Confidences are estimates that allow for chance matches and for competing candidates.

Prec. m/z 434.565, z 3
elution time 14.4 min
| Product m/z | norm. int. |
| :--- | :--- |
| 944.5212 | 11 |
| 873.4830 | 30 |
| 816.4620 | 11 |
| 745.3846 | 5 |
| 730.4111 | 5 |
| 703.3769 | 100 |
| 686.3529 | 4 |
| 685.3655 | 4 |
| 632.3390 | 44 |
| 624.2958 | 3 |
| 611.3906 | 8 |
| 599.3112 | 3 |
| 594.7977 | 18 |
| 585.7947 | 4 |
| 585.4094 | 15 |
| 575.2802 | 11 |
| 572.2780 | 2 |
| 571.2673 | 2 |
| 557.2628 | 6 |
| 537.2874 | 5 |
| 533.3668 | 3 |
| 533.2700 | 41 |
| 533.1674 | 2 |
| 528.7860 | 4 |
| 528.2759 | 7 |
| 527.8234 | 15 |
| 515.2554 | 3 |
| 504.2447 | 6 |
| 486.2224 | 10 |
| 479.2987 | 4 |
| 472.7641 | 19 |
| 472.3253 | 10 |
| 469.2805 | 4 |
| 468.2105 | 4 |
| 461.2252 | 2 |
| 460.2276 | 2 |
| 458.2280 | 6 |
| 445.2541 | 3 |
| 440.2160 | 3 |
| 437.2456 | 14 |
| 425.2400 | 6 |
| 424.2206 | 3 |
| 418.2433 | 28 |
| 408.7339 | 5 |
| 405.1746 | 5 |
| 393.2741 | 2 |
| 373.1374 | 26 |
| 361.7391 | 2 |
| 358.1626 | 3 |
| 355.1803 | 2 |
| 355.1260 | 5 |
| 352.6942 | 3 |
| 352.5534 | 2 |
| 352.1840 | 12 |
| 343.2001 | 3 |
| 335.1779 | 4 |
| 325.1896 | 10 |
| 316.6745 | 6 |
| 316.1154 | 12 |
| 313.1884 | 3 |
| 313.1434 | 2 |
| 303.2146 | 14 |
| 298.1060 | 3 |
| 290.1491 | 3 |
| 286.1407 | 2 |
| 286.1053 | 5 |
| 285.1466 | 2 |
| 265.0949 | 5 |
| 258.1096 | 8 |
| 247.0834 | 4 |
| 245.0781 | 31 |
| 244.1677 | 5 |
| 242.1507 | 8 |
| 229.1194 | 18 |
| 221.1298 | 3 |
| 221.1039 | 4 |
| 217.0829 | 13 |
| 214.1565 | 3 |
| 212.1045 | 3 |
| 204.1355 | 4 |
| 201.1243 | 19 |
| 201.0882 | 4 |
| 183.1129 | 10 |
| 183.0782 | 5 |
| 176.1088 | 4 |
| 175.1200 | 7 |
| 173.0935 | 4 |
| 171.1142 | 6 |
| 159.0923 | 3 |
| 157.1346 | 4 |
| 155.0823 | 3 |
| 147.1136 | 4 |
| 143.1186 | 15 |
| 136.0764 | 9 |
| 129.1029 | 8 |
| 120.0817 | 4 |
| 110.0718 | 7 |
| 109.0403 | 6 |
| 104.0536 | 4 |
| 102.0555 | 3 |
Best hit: LDEAGIAVDDRK (99%)
PTMs: none
Chemical formula: C54H92N16O21
Monoisotopic mass: 1300.6623 Da
Backbone bonds with an ion: 11 of 11
From protein: Thioredoxin reductase, putative (DVU_1457, Q72C27)
Species: Nitratidesulfovibrio vulgaris
Peak annotations:
imm E	102.0555
y1-H2O	129.1029
int. GI-CO	143.1186
y1	147.1136
int. GI	171.1142
int. EA-CO	173.0935
int. EA-H2O	183.0782
int. EA	201.0882
a2	201.1243
int. DE-CO	217.0829
b2	229.1194
int. AGI	242.1507
int. DE	245.0781
int. EAG	258.1096
int. AVD	286.1407
int. DEA-H2O	298.1060
y2	303.2146
int. AGIA	313.1884
int. DEA	316.1154
y5²⁺	316.6745
b3	358.1626
int. DEAG	373.1374
y7²⁺	408.7339
y3	418.2433
y8²⁺	437.2456
a5	458.2280
b5-H2O	468.2105
y9²⁺	472.7641
b5	486.2224
y4-H2O	515.2554
y10-H2O²⁺	528.2759
y4	533.2700
y10²⁺	537.2874
y11-H2O²⁺	585.7947
y11²⁺	594.7977
b6	599.3112
y5	632.3390
y6-H2O	685.3655
y6-NH3	686.3529
y6	703.3769
y7	816.4620
y8	873.4830
y9	944.5212

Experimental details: The study covers Nitratidesulfovibrio vulgaris str. Hildenborough and Methanococcus maripaludis S2. The sample: material: whole cells; medium: CCMA medium, anaerobic, 37 °C; time: stationary phase. The proteins underwent trypsin digestion. Spectra were recorded on Orbitrap Exploris 480 using HCD fragmentation.